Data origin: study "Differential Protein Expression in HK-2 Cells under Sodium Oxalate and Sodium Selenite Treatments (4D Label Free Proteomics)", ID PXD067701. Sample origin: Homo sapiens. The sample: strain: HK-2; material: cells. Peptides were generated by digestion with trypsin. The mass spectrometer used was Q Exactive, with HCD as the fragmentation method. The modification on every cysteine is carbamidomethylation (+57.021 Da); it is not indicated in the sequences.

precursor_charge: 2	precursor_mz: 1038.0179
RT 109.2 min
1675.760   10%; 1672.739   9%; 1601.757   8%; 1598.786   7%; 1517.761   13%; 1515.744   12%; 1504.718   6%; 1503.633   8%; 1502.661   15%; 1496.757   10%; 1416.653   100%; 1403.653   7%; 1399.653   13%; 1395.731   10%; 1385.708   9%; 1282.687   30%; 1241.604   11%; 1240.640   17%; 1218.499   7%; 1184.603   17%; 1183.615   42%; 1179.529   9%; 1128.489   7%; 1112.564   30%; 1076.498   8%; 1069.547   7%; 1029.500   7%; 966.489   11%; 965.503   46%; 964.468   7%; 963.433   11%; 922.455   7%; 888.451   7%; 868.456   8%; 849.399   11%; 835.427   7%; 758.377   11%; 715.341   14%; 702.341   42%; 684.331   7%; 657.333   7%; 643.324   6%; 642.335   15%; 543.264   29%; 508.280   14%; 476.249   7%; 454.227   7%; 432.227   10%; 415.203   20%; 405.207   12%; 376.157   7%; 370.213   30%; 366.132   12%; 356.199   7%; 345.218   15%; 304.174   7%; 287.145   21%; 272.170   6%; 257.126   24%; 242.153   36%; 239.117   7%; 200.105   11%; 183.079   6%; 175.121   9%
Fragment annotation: y(1) +R 175.121; y(2) +P 272.170; y(9) 1069.547; y(10) +N 1183.615; y(12) +YG 1403.653; y(12)++ 702.341; y(13) +T 1504.718; y(15) +GN 1675.760; b(2) +AQ 200.105; y(14)-NH3 1601.757; b(2)-NH3 183.079; precursor-NH3++ 1029.500
Ranked matches:
1. AQTVGNTYGNFSLATMFPR (speculative, 35%)
2. other (fair, 65%)